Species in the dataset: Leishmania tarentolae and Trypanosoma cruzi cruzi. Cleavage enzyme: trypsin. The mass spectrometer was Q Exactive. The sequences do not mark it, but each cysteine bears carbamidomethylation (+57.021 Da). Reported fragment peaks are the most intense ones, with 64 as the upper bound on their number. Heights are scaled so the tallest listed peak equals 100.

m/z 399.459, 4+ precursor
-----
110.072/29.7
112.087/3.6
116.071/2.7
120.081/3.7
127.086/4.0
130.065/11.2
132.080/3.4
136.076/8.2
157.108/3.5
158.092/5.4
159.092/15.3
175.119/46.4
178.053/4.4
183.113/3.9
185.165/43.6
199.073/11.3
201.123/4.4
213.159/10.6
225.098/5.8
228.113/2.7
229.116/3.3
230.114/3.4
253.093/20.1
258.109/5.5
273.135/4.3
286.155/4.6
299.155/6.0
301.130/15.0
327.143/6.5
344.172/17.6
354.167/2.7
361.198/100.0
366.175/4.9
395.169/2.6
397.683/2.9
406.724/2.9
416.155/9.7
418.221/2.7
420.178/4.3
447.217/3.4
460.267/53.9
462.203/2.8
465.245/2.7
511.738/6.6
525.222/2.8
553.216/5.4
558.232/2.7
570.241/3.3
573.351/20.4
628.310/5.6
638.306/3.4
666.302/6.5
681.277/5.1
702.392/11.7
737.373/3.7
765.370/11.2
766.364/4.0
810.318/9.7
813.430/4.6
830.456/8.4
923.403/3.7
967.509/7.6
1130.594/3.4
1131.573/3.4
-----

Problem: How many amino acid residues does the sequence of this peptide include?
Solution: Its length is 12 residues.

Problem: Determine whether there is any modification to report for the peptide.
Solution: No modification to report.

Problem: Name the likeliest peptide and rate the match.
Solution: VIDHYHQELVWR (0.99)

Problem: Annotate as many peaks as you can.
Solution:
y1 +R: 175.119
y2 +W: 361.198
y3 +V: 460.267
y4 +L: 573.351
y5 +E: 702.392
y6 +Q: 830.456
y7 +H: 967.509
b2 +VI: 213.159
b4 +DH: 465.245
b5 +Y: 628.310
b6 +H: 765.370
b7²⁺ +Q: 447.217
b8²⁺ +E: 511.738
y1-H2O: 157.108
y1-NH3: 158.092
y2-NH3: 344.172
y6-NH3: 813.430
y6-H2O²⁺: 406.724
a2: 185.165
a6: 737.373
int(DH-CO): 225.098
int(QE-CO): 230.114
int(DH): 253.093
int(QE): 258.109
int(HY-CO): 273.135
int(VW): 286.155
int(HY): 301.130
int(IDH): 366.175
int(HQE): 395.169
int(DHY): 416.155
int(DHYH): 553.216
int(YHQE): 558.232
imm(H): 110.072
imm(R-NH3): 112.087
imm(Y): 136.076
imm(W): 159.092